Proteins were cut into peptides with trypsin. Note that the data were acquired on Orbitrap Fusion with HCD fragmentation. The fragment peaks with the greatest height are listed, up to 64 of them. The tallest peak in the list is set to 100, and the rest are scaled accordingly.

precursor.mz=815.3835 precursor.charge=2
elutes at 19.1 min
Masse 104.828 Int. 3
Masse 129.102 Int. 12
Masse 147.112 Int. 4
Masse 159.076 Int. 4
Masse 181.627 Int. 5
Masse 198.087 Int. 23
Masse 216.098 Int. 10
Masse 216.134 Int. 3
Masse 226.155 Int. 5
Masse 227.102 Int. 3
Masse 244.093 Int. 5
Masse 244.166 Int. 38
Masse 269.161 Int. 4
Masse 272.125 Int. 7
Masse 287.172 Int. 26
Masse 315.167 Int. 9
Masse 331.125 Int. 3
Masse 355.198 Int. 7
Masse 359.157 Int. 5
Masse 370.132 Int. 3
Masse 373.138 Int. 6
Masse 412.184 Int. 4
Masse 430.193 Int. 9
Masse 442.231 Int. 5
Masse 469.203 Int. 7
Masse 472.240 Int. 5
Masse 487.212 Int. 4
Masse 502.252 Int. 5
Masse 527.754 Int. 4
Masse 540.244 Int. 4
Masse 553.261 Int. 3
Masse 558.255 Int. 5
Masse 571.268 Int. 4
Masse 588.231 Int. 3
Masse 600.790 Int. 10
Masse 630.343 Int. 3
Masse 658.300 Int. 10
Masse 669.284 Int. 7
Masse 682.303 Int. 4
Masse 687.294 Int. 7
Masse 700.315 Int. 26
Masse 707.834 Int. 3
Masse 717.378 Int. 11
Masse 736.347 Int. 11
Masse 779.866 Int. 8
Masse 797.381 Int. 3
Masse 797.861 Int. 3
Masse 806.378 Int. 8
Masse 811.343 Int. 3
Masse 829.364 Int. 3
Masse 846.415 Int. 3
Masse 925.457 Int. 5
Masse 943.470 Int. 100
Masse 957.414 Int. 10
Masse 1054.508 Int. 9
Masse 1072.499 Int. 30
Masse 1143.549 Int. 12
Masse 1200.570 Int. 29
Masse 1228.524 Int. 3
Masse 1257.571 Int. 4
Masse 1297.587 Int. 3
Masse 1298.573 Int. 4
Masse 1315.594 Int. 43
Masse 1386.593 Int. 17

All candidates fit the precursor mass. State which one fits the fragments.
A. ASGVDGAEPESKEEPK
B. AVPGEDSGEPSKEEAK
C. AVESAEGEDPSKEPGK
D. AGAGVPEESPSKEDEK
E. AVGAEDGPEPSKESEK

The answer is A.

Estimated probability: 0.99
Ion assignments: 943.470 = y8, 1315.594 = y12, 244.166 = y2, 1072.499 = y9, 1200.570 = y11, 700.315 = PESKEE internal, 287.172 = a4, 198.087 = b3-H2O, 1386.593 = b14, 1143.549 = y10, 129.102 = y1-H2O, 717.378 = y6, 736.347 = y14²⁺, 216.098 = b3, 600.790 = y11²⁺, 658.300 = y12²⁺, 315.167 = b4, 430.193 = b5, 1054.508 = y9-H2O, 779.866 = y15²⁺, 806.378 = parent-H2O²⁺, 272.125 = GVD internal, 669.284 = b8-H2O, 687.294 = b8, 355.198 = y3-H2O, 469.203 = b6-H2O, 373.138 = DGAE internal, 502.252 = y4, 925.457 = y8-H2O, 244.093 = DGA internal, 442.231 = PESK internal, 472.240 = y8²⁺, 226.155 = y2-H2O, 359.157 = SGVD internal, 558.255 = b7, 412.184 = b5-H2O, 540.244 = b7-H2O, 1257.571 = b13, 571.268 = PESKE internal, 159.076 = b2, 1298.573 = y12-NH3, 527.754 = y9-H2O²⁺, 487.212 = b6, 147.112 = y1, 630.343 = y5, 707.834 = y13²⁺, 216.134 = SK internal, 227.102 = EP internal, 846.415 = y7, 1297.587 = y12-H2O